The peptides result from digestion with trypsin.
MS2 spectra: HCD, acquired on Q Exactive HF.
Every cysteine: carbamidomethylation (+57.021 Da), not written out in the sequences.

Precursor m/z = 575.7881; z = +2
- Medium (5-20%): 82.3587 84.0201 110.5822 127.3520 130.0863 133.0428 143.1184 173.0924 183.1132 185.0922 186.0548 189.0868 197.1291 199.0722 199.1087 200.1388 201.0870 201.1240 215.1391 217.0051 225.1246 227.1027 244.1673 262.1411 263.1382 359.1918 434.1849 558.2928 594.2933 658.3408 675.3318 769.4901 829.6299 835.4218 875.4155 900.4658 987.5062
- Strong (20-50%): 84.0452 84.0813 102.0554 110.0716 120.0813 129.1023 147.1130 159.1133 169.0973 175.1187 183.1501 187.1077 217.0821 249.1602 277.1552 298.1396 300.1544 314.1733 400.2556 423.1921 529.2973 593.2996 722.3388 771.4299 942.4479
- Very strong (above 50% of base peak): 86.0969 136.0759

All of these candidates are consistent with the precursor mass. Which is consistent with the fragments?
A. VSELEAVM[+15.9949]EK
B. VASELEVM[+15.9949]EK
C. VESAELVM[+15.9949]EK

Select A (VSELEAVM[+15.9949]EK).

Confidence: 99%
Explained peaks: 147.1130 y1 | 423.1921 y3 | 593.2996 y5 | 722.3388 y6 | 835.4218 y7 | 187.1077 b2 | 875.4155 b8 | 129.1023 y1-H2O | 130.0863 y1-NH3 | 359.1918 y3-CH4SO | 529.2973 y5-CH4SO | 658.3408 y6-CH4SO | 771.4299 y7-CH4SO | 900.4658 y8-CH4SO | 169.0973 b2-H2O | 298.1396 b3-H2O | 159.1133 a2 | 300.1544 internal EAV | 314.1733 internal LEA | 84.0452 E-H2O immonium | 84.0813 K-NH3 immonium | 86.0969 L/I immonium | 102.0554 E immonium